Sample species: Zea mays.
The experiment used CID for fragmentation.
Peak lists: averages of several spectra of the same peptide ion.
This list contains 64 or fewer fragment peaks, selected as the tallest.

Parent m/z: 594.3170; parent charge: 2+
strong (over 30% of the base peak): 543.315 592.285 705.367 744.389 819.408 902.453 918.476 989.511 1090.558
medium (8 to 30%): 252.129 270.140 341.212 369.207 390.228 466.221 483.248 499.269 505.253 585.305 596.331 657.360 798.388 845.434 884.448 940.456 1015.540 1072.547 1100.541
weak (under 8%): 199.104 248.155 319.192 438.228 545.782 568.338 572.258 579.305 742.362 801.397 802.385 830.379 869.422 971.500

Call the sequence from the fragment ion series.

The precursor's neutral mass is 1186.619 Da, given m/z 594.3170 and charge 2+.

y series, read from the C-terminus, beginning at water plus a proton (19.018):
y2 248.155: +229.137 = perhaps K + T (order unknown)
y3 319.192: +71.037 = A
y4 390.228: +71.036 = A
y5 505.253: +115.025 = D
y6 592.285: +87.032 = S
y7 705.367: +113.082 = L/I
y8 819.408: +114.041 = N
y9 918.476: +99.068 = V
y10 989.511: +71.035 = A
y11 1090.558: +101.047 = T
MH+ exceeds the last y ion by 97.07, corresponding to P

b ladder, read from the N-terminal end, beginning with a proton (1.007):
b2 199.104: +198.097 = perhaps P + T (order unknown)
b3 270.140: +71.036 = A
b4 369.207: +99.067 = V
b5 483.248: +114.041 = N
b6 596.331: +113.083 = L/I
b8 798.388: +202.057 = perhaps D + S (order unknown)
b9 869.422: +71.034 = A
b10 940.456: +71.034 = A
MH+ minus water minus the last b ion: 229.16 = perhaps K + T (order unknown)

So far the sequence reads PTAVNLSDAA<229.137>, with masses in place of the unread parts. Each L may be isoleucine.

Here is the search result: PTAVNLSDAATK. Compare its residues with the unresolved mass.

Gap 229.137 -> TK (229.143)
Its calculated mass is 1186.619 Da, and the precursor gives 1186.619.

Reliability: 0.99
Marked peaks:
199.10 → b2
248.16 → y2
252.13 → b3-H2O
270.14 → b3
319.19 → y3
341.21 → a4
369.21 → b4
390.23 → y4
466.22 → b5-NH3
483.25 → b5
505.25 → y5
545.78 → y11++
568.34 → a6
579.31 → b6-NH3
585.31 → prec-H2O++
592.29 → y6
596.33 → b6
705.37 → y7
798.39 → b8
801.40 → y8-H2O
802.39 → y8-NH3
819.41 → y8
869.42 → b9
918.48 → y9
940.46 → b10
971.50 → y10-H2O
989.51 → y10
1072.55 → y11-H2O
1090.56 → y11